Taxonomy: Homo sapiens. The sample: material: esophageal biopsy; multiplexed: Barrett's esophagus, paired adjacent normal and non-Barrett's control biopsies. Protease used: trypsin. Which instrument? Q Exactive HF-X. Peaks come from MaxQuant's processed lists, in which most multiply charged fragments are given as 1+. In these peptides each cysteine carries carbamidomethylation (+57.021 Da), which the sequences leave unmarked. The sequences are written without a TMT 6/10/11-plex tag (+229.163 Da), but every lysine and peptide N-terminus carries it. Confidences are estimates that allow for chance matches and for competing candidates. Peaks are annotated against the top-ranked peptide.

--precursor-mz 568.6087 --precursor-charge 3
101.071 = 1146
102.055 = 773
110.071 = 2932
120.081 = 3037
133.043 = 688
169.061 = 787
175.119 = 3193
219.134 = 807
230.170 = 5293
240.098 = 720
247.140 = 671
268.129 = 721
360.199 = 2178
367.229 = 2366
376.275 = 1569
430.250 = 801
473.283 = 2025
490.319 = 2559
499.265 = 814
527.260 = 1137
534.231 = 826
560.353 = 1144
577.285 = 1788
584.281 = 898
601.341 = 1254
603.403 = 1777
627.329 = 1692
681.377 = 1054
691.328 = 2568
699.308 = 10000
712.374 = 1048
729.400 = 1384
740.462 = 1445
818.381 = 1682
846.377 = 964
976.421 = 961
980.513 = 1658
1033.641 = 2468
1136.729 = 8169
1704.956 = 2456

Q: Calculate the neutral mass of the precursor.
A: Computed: 1702.804 Da. Method: (m/z − 1.00728) × 3.

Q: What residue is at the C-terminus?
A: That is arginine (R).

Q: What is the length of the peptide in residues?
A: 12 residues long.

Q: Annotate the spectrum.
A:
y1 +R: 175.119
y3 +AN: 360.199
y4 +L: 473.283
y5 +Q: 601.341
y6 +Q: 729.400
b1 +H: 367.229
b2 +C: 527.260
b3 +G: 584.281
b4 +D: 699.308
b5 +F: 846.377
y6-NH3: 712.374
a2: 499.265
a5: 818.381
imm Q: 101.071
imm E: 102.055
imm H: 110.071
imm F: 120.081
imm C(cam): 133.043
intact tag: 230.170

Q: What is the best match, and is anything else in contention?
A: HCGDFEQQLANR 0.99